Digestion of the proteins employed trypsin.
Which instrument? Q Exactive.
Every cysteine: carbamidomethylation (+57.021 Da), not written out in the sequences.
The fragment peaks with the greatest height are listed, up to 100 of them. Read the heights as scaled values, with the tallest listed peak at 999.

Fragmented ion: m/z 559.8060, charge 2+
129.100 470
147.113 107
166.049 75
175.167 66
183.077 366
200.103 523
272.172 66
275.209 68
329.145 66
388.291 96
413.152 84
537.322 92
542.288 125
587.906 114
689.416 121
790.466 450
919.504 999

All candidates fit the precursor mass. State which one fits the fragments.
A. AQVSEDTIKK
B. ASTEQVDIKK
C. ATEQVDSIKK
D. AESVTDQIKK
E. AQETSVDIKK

E = AQETSVDIKK.

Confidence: 99%
Fragment assignments: 147.113 -> y1; 275.209 -> y2; 388.291 -> y3; 689.416 -> y6; 790.466 -> y7; 919.504 -> y8; 200.103 -> b2; 329.145 -> b3; 183.077 -> b2-NH3